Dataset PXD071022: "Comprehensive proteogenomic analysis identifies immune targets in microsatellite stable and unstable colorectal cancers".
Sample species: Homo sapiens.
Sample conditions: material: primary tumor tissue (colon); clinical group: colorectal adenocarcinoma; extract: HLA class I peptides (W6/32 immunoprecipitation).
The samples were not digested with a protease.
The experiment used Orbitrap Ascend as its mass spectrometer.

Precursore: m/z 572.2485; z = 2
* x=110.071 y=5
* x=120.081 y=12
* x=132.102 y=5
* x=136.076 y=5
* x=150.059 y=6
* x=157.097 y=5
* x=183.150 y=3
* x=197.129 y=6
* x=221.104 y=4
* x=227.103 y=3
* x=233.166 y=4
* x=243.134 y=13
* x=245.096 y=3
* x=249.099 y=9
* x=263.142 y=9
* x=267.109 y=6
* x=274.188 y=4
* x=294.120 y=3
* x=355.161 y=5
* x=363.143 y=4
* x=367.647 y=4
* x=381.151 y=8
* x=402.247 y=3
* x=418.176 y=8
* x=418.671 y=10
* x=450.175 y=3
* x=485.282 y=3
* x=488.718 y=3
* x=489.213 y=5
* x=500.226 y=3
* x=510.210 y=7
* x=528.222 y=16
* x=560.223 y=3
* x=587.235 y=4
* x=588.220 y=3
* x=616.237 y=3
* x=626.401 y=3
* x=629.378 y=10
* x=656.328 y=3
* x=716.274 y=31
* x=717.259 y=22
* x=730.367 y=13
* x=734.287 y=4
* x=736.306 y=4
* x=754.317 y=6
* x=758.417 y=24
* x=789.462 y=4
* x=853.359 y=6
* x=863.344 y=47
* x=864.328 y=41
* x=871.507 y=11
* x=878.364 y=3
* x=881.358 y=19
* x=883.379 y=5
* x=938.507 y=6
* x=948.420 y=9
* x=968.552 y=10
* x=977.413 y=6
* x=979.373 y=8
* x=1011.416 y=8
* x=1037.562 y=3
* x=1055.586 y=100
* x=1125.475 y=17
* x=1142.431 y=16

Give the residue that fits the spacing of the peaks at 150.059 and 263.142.
Gap 113.083: leucine or isoleucine (L/I), residue mass 113.084.

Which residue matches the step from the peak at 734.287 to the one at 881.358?
The observed gap, 147.071, agrees with the residue mass of phenylalanine (F), 147.068.

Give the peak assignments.
150.059: y1; 263.142: y2; 878.364: y7; 734.287: b6; 367.647: b6^2; 881.358: b7; 249.099: b2-NH3; 450.175: b4-H2O; 587.235: b5-H2O; 588.220: b5-NH3; 294.120: b5-H2O^2; 716.274: b6-H2O; 717.259: b6-NH3; 863.344: b7-H2O; 864.328: b7-NH3; 977.413: b8-NH3; 488.718: b8-H2O^2; 489.213: b8-NH3^2; 853.359: a7; 110.071: immonium H; 120.081: immonium F

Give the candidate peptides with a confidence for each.
QHSDHEFLM
Confidence in the match: good, 95%
Apparently also in the isolation window: EHNFPEQEI, 2+, precursor 571.76. Ions: 132.102: y1; 267.109: b2; 381.151: b3; 528.222: b4; 754.317: b6; 1011.416: b8